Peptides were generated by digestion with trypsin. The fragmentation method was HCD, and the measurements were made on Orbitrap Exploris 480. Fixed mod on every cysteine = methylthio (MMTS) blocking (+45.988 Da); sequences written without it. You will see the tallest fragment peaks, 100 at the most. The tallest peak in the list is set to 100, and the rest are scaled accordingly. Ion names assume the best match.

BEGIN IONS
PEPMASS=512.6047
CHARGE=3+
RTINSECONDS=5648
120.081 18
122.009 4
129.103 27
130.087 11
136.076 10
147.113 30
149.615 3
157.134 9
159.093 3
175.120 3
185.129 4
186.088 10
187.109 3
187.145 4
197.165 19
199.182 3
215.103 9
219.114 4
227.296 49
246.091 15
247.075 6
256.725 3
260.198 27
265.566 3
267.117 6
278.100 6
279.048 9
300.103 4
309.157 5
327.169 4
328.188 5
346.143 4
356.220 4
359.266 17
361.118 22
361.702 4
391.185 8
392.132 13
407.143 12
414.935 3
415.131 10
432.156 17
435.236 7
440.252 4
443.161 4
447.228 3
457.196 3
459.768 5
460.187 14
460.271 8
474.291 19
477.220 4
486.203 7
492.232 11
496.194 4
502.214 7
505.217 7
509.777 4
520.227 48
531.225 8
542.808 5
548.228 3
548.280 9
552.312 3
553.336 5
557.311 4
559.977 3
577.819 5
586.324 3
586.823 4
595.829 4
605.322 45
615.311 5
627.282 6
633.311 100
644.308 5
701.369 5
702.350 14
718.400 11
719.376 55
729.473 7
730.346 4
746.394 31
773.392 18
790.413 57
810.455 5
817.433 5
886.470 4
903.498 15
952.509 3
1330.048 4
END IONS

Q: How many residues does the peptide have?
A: The peptide is 13 residues long.

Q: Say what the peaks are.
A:
147.11  y1 +K
260.20  y2 +L
359.27  y3 +V
474.29  y4 +D
719.38  y6 +NM
790.41  y7 +A
903.50  y8 +L
278.10  b2 +KC
407.14  b3 +E
520.23  b4 +L
633.31  b5 +L
746.39  b6 +L
817.43  b7 +A
129.10  y1-H2O
130.09  y1-NH3
701.37  y6-H2O
702.35  y6-NH3
773.39  y7-NH3
886.47  y8-NH3
502.21  b4-H2O
492.23  a4
718.40  a6
157.13  int. LA-CO
185.13  int. LA
186.09  int. AN
187.11  int. DV-CO
215.10  int. DV
246.09  int. NM
247.08  int. MD
279.05  int. CE
328.19  int. DVL
346.14  int. MDV
356.22  int. ELL
361.12  int. NMD
392.13  int. CEL
432.16  int. ANMD
460.19  int. NMDV
505.22  int. CELL

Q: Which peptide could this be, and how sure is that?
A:
#1 KCELLLANMDVLK 99%

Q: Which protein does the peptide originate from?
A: Transcription factor STKL1 (STKL1, Q8LG05), residues 323 to 335; number of other genes with the same peptide: 2.